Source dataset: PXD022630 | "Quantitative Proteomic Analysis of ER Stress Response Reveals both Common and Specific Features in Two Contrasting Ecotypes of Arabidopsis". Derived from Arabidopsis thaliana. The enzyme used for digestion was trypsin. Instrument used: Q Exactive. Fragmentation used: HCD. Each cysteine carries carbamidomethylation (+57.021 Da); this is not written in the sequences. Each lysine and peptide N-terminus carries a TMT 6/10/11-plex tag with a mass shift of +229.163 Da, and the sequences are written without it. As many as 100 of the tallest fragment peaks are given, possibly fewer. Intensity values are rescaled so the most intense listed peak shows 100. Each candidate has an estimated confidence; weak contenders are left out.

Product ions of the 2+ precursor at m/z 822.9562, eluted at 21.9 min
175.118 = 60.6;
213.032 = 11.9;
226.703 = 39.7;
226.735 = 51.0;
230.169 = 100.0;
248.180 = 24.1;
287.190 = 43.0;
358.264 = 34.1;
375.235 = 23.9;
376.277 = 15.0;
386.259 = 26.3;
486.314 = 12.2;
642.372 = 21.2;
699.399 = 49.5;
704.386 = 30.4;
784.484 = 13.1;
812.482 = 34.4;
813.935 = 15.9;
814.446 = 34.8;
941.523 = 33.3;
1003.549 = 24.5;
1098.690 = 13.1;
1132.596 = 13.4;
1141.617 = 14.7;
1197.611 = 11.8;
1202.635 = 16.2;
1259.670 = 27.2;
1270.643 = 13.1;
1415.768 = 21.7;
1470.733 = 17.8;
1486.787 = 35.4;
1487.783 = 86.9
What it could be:
1) GVGAQGIELSETVR, 0.99
Modifications: only the fixed ones | Molecular formula: C67[13C]4H122N19[15N]O24 | Precursor mass error: -4.1 ppm | Bonds covered: 10 of 13 | Precursor neutral mass: 1643.898 Da
Peak labels:
230.169 intact tag
175.118 y1
699.399 b6
287.190 b1
814.446 p-NH3++
812.482 b7
358.264 a2
941.523 b8
704.386 y6
1259.670 y12
386.259 b2
1003.549 y9
375.235 y3
642.372 b5
1202.635 y11
813.935 p-H2O++
1141.617 b10
784.484 a7